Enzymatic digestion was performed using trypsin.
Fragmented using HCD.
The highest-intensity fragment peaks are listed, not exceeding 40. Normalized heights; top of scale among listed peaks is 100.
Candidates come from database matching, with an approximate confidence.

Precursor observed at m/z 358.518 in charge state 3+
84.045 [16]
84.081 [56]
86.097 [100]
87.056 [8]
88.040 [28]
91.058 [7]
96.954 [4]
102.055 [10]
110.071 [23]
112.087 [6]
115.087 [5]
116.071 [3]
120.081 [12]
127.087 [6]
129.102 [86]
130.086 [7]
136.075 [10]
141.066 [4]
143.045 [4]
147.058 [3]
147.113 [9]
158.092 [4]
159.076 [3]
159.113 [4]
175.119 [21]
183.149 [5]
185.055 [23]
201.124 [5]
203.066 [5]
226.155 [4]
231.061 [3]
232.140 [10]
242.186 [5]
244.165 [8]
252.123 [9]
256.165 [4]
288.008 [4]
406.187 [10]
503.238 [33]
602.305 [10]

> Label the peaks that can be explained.
175.119 (y(1)); 232.140 (y(2)); 406.187 (y(3)); 503.238 (y(4)); 252.123 (y(4)(2+)); 602.305 (y(5)); 231.061 (b(2)); 158.092 (y(1)-NH3); 88.040 (a(1)); 203.066 (a(2)); 242.186 (internal-IK); 84.081 (Imm-K-NH3); 86.097 (Imm-L/I); 112.087 (Imm-R-NH3)

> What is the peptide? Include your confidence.
DDIKVPC(pam)GR
Confidence: 90%